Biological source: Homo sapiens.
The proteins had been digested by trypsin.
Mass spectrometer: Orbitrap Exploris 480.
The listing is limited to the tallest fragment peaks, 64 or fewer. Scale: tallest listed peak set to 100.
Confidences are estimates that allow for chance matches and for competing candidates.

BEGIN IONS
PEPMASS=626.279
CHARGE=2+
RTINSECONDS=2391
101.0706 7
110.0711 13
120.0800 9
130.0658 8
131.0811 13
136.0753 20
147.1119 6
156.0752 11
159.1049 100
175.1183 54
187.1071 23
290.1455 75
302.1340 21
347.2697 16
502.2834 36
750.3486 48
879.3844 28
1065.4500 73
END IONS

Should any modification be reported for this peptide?
Yes - methylthio (MMTS) blocking on C6.

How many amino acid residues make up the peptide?
11 amino acid residues.

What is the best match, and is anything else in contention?
SVDAEC[Methylthio]VPMVR
Confidence in the match: 99%

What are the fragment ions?
1065.4500 -> y9, 175.1183 -> y1, 750.3486 -> y6, 502.2834 -> y4, 879.3844 -> y7, 187.1071 -> b2, 302.1340 -> b3

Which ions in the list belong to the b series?
b2 and b3.

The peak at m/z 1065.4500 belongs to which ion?
For m/z 1065.4500, the assignment is y9: the last 9 residues (DAECVPMVR), charge 1+.

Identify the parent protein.
Galectin-3-binding protein (LGALS3BP, Q08380), residues 196 to 206.